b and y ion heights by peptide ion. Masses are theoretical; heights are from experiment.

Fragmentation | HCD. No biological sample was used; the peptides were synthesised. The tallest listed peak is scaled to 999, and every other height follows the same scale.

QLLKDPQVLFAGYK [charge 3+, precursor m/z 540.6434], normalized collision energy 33
147.113 209 y_1
242.150 77 b_2
293.155 37 y_5^2
310.176 148 y_2
348.208 92 b_6^2
349.697 41 y_6^2
355.234 30 b_3
367.198 333 y_3
399.231 9 y_7^2
412.237 18 b_7^2
438.235 500 y_4
461.771 13 b_8^2
463.261 7 y_8^2
483.329 7 b_4
511.787 223 y_9^2
518.313 8 b_9^2
569.301 25 y_10^2
585.303 999 y_5
598.356 36 b_5
633.348 110 y_11^2
689.890 91 y_12^2
695.409 236 b_6
698.387 975 y_6
737.409 5 b_13^2
746.432 17 y_13^2
797.456 525 y_7
823.467 66 b_7
922.536 21 b_8
925.514 62 y_8
1022.567 195 y_9
1137.594 100 y_10

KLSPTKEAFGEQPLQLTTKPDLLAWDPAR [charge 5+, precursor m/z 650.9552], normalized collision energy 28
172.108 53 y_3^2
175.119 118 y_1
229.622 25 y_4^2
242.186 83 b_2
246.156 22 y_2
322.661 65 y_5^2
329.218 134 b_3
343.209 999 y_3
428.250 25 b_8^2
439.566 30 b_12^3
458.236 371 y_4
530.295 50 b_10^2
577.304 54 y_10^2
594.817 190 b_11^2
641.351 53 y_11^2
644.315 430 y_5
658.846 669 b_12^2
707.372 68 b_13^2
715.352 359 y_6
742.399 85 y_13^2
750.402 56 y_20^3
763.914 111 b_14^2
798.941 139 y_14^2
799.425 146 y_21^3
808.444 35 b_22^3
827.944 136 b_15^2
828.436 152 y_7
862.970 128 y_15^2
884.486 70 b_16^2
919.512 39 y_16^2
985.533 42 b_18^2
1002.538 61 b_27^3
1002.562 61 b_9
1153.600 188 y_10
1155.621 39 b_21^2

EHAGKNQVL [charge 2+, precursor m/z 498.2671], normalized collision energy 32
132.102 142 y_1
231.170 156 y_2
267.109 999 b_2
338.146 313 b_3
383.186 101 b_7^2
395.167 42 b_4
432.720 110 b_8^2
433.746 320 y_8^2
523.262 66 b_5
601.367 41 y_5
637.305 59 b_6
658.388 227 y_6
729.425 490 y_7
765.364 119 b_7
864.432 32 b_8

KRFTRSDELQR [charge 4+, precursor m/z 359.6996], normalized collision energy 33
175.119 417 y_1
285.203 24 b_2
303.178 999 y_2
388.730 76 b_6^2
416.262 181 y_3
436.565 44 y_10^3
446.243 608 b_7^2
502.760 207 y_8^2
510.765 187 b_8^2
533.319 18 b_4
545.304 87 y_4
567.307 35 b_9^2
576.294 28 y_9^2
660.331 18 y_5
747.363 24 y_6

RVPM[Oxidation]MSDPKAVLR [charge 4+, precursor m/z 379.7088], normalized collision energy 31
175.119 183 y_1
177.118 82 b_3^2
250.636 98 b_4^2
256.177 824 b_2
288.203 159 y_2
293.705 104 y_5^2
316.156 17 b_5^2
342.232 999 y_6^2
353.230 22 b_3
359.672 13 b_6^2
377.188 15 b_10^3
387.271 129 y_3
399.745 10 y_7^2
443.261 67 y_8^2
458.309 935 y_4
500.265 387 b_4
508.781 113 y_9^2
582.299 12 y_10^2
586.404 439 y_5
631.305 42 b_5
683.456 142 y_6
798.483 11 y_7
885.515 29 y_8

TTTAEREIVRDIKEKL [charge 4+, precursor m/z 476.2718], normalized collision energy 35
132.102 141 y_1
203.103 205 b_2
259.171 12 y_4^2
260.197 188 y_2
315.713 54 y_5^2
389.239 37 y_3
466.952 28 y_11^3
500.811 12 y_8^2
509.967 42 y_12^3
517.334 54 y_4
533.646 200 y_13^3
567.328 999 y_14^3
579.317 28 b_10^2
590.995 16 b_15^3
601.011 447 y_15^3
621.874 23 y_10^2
630.419 15 y_5
636.831 64 b_11^2
757.420 70 b_13^2
799.965 20 y_13^2
850.489 11 y_14^2

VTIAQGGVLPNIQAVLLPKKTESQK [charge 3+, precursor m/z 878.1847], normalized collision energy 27
147.113 31 y_1
201.123 106 b_2
314.207 92 b_3
385.245 132 b_4
513.303 92 b_5
726.414 29 b_8
897.528 707 y_16^2
945.536 151 y_8
954.070 550 y_17^2
1003.604 102 y_18^2
1032.115 237 y_19^2
1060.625 999 y_20^2
1124.655 295 y_21^2
1160.173 310 y_22^2